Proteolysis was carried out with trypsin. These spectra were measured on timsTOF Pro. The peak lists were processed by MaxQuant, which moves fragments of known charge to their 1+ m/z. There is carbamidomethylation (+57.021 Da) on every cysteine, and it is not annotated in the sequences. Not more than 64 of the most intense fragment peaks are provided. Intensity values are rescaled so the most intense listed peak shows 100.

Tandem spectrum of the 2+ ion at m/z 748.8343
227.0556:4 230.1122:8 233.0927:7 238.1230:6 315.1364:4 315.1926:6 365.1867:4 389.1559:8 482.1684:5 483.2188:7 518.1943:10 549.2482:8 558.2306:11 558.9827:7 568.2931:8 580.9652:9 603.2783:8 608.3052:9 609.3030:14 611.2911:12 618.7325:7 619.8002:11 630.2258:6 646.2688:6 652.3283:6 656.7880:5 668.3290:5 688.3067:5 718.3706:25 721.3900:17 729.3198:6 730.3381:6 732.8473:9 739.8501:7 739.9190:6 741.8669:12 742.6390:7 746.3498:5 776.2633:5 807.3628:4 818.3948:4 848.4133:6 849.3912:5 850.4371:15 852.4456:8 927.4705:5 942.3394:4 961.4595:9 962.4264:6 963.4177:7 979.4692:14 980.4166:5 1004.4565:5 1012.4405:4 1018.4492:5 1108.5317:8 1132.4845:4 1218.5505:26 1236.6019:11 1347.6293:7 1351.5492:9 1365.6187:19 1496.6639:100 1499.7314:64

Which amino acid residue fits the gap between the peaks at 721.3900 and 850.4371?
The difference is 129.0471, which corresponds to glutamate (E), residue mass 129.0426.

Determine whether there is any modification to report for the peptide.
No, there is none to report.

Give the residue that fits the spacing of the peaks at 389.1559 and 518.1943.
The gap amounts to 129.0384; the matching residue is glutamate (E) at residue mass 129.0426.

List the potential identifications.
MEQEEELKDMSK
Conf.: 99%

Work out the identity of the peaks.
y3 at 365.1867 | y5 at 608.3052 | y6 at 721.3900 | y7 at 850.4371 | y8 at 979.4692 | y9 at 1108.5317 | y10 at 1236.6019 | y11 at 1365.6187 | b3 at 389.1559 | b4 at 518.1943 | b6 at 776.2633 | b9 at 1132.4845 | y8-H2O at 961.4595 | y10-H2O at 1218.5505 | y11-H2O at 1347.6293 | b9-NH3++ at 558.2306 | a2 at 233.0927 | parent at 1496.6639

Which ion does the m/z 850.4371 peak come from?
m/z 850.4371 is identified as y7, representing the last 7 residues (ELKDMSK), charge 1+.

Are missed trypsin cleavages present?
1, located after K8.